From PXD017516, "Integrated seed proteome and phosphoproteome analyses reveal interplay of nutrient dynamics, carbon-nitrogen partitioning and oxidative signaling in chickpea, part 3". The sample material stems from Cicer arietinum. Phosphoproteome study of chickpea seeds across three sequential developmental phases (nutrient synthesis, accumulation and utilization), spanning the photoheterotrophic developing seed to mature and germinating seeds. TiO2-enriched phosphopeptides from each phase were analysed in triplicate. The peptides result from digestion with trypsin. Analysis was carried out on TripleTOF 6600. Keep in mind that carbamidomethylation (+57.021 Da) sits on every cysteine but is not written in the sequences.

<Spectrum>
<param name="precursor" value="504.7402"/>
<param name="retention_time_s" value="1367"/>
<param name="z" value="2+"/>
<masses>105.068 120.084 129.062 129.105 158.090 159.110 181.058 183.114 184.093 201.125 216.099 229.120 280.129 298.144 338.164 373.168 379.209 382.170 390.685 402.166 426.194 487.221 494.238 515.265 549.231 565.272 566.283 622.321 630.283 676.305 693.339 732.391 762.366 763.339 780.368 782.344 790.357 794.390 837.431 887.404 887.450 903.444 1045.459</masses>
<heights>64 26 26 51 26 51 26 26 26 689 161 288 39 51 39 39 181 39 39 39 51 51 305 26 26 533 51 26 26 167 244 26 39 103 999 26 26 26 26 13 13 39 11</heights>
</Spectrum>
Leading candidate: DLSQADFGR
Confidence in the match: secure
Mods: none; Theoretical neutral mass: 1007.4672 Da; Precursor mass error: -1.4 ppm; Share of listed intensity explained: 85%; Bonds covered: 5 of 8; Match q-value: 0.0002; Protein's organism: Cicer arietinum; Order not shown by the fragments: D1-L2, F7-R9
Peaks accounted for: 120.084: imm F | 158.090: y1-NH3 | 201.125: a2 | 216.099: int(SQ) | 229.120: b2 | 298.144: b3-H2O | 338.164: y6-H2O^2+ | 379.209: y3 | 382.170: y7-NH3^2+ | 390.685: y7^2+ | 402.166: int(SQAD) | 426.194: b4-H2O | 494.238: y4 | 565.272: y5 | 630.283: b6 | 676.305: y6-NH3 | 693.339: y6 | 762.366: y7-H2O | 763.339: y7-NH3 | 780.368: y7